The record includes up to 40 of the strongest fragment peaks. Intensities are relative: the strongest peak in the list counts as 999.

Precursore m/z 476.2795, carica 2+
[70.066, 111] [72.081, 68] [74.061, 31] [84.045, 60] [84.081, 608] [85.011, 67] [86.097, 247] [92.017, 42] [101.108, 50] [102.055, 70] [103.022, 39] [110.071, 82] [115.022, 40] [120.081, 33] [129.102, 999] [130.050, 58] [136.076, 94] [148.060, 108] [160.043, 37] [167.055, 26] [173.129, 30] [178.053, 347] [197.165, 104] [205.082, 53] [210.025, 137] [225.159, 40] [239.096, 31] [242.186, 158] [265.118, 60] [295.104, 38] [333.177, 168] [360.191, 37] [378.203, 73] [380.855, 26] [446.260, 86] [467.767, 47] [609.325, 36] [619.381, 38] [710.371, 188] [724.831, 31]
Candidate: KITYLKGE, near certain, 99%
Theoretical neutral mass: 950.5437 Da
Mass error: +0.8 ppm
Share of listed intensity explained: 49%
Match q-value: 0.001
Protein: Glutamyl endopeptidase (sspA, P0C1U8)
Measured neutral mass: 950.544 Da
Specificity: one end was not made by the enzyme
Peak assignments: imm. T at 74.061 | imm. E-H2O at 84.045 | imm. K-NH3 at 84.081 | imm. L/I at 86.097 | a1 at 101.108 | imm. E at 102.055 | y1-H2O at 130.050 | imm. Y at 136.076 | y1 at 148.060 | y2 at 205.082 | b2-NH3 at 225.159 | b2 at 242.186 | y3 at 333.177 | internal ITY-H2O at 360.191 | internal ITY at 378.203 | y4 at 446.260 | precursor-NH3++ at 467.767 | y5 at 609.325 | b5 at 619.381 | y6 at 710.371

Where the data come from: In terms of species, the sample is from Homo sapiens. Conditions of this sample: strain: Sf9 insect cells (expression host); material: purified recombinant Sgk3 protein; extract: GluC digest. The proteins underwent Glu-C digestion. These spectra were measured on Q Exactive. Where isotope peaks gave a fragment's charge, it was converted to its singly charged m/z.